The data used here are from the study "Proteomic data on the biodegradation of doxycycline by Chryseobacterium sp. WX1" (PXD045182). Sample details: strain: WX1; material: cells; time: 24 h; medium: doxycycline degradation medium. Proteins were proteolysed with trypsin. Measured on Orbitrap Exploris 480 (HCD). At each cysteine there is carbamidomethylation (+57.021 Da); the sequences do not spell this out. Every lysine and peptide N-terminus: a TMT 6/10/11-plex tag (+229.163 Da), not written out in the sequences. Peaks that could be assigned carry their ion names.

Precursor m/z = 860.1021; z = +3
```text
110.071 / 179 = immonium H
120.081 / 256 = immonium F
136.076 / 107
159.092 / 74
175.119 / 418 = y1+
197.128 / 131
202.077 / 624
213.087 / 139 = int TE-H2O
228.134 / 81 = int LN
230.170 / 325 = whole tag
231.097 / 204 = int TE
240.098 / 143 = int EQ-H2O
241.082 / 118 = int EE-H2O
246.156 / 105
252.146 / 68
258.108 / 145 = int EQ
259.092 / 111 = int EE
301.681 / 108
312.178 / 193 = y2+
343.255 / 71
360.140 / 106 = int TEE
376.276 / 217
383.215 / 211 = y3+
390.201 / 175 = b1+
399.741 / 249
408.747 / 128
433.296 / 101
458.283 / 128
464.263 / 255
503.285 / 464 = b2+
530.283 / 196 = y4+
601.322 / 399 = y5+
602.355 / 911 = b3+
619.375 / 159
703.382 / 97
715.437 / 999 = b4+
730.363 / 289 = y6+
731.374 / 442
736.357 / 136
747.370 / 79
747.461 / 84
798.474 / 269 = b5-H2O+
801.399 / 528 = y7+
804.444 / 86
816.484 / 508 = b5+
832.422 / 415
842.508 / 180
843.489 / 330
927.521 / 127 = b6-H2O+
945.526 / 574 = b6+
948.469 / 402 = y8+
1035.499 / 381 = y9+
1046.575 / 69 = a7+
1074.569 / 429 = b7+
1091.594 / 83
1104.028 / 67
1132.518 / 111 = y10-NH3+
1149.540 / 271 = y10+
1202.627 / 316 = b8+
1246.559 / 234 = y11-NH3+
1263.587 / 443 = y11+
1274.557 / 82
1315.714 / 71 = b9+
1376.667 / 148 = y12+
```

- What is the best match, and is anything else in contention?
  {"CIVLTEEQLNNSFAEAFAHR": 0.99}

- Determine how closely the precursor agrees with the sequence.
  The calculated value is m/z 860.1022, and the resulting error is -0.2 ppm.

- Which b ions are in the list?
  b1, b2, b3, b4, b5, b6, b7, b8 and b9.